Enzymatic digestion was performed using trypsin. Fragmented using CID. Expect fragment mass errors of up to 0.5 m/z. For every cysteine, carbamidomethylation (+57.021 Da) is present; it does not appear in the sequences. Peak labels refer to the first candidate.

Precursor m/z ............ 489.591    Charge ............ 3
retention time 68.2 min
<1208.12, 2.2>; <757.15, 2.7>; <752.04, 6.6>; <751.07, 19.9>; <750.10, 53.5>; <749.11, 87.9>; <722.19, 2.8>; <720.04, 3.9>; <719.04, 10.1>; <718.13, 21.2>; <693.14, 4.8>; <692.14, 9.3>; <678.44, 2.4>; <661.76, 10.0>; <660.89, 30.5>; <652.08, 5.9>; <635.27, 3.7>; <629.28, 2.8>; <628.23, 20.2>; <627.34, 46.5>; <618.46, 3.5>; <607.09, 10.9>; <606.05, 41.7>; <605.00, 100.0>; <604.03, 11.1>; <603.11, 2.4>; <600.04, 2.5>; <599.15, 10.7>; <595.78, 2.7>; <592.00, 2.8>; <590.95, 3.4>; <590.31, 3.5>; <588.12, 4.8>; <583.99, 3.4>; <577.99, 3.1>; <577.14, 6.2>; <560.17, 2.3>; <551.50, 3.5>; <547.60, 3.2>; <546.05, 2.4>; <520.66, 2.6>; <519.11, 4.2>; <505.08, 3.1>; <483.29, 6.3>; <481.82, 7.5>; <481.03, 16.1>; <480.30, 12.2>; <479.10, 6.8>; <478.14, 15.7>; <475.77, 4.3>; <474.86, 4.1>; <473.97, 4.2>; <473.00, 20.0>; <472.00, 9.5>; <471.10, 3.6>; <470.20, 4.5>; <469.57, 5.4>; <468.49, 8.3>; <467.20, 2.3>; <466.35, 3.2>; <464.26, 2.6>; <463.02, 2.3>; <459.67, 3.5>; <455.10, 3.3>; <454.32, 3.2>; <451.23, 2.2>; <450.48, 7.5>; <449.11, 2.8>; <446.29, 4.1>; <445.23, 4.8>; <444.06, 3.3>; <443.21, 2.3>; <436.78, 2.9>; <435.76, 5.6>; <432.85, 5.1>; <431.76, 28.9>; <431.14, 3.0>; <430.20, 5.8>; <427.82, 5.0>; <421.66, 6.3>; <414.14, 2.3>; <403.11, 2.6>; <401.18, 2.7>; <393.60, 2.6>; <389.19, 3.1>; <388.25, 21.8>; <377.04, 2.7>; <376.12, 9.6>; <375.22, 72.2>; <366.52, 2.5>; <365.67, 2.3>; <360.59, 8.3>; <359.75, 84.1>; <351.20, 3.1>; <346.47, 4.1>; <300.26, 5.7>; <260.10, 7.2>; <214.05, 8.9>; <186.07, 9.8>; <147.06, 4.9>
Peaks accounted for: y(2) +LK at 260.10 | y(4) +GL at 430.20 | y(5) +M[+15.9949] at 577.14 | y(6) +D at 692.14 | y(7) +G at 749.11 | y(7)²⁺ at 375.22 | y(8)²⁺ +I at 431.76 | y(11)²⁺ +YDI at 627.34 | b(2) +NV at 214.05 | b(5) +YDI at 605.00 | b(6) +I at 718.13 | b(6)²⁺ at 359.75 | b(7)²⁺ +G at 388.25 | b(11)²⁺ at 604.03 | b(12)²⁺ +L at 660.89 | a(2) at 186.07 | y(5) 13C at 577.99 | b(5) 13C at 606.05 | y(6) 13C at 693.14 | b(6) 13C at 719.04 | y(7) 13C at 750.10
Best hit: NVYDIIGDM[+15.9949]GLLK
Probability: 99%
PTMs: oxidation on M9 | Molecular formula: C65H107N15O21S | Intensity explained: 62% | Cleavages seen: 8 of 12 | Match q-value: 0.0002 | Residues whose order the peaks leave open: N1-V2, Y3-I5, G10-L11